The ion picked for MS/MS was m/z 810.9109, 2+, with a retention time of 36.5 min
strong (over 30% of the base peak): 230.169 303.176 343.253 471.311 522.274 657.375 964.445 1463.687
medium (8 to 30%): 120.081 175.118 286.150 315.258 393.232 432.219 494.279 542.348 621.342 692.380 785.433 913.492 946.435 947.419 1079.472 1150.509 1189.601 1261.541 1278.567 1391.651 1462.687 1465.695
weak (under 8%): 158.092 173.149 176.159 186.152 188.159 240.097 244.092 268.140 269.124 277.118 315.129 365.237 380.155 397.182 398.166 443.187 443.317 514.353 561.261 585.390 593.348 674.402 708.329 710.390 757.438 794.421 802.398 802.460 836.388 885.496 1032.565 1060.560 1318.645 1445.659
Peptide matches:
* [+229.1629]-LQADQQFEEQR - almost certain
Theoretical neutral mass: 1619.8106 Da
Explained intensity: 71%
Backbone bonds with an ion: 10 of 10
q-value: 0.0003
Measured neutral mass: 1619.807 Da
Annotation:
120.081 imm. F
158.092 y1-NH3
175.118 y1
230.169 tag ion
244.092 internal-DQ
277.118 internal-FE
286.150 y2-NH3
303.176 y2
315.129 internal-QAD
315.258 a1
343.253 b1
432.219 y3
443.187 internal-QADQ
443.317 a2
471.311 b2
514.353 a3
542.348 b3
561.261 y4
657.375 b4
708.329 y5
757.438 a5
785.433 b5
802.398 p-NH3++
836.388 y6
885.496 a6
913.492 b6
946.435 y7-H2O
947.419 y7-NH3
964.445 y7
1032.565 a7
1060.560 b7
1079.472 y8
1150.509 y9
1189.601 b8
1261.541 y10-NH3
1278.567 y10
1318.645 b9

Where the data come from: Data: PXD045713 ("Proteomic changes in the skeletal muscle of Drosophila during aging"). The biological source of the sample is Drosophila melanogaster. The study asks how the skeletal muscle proteome of Drosophila changes with age, as part of work on the ubiquitin-conjugating enzyme UBE2D/eff in proteostasis. Thoraces from young (1-week) and old (8-week) male w1118 flies (5 biological replicates each) were TMT-labelled, pooled and fractionated, so every run holds all samples. The sample was digested using trypsin. Fragmentation: HCD; instrument: Orbitrap Fusion.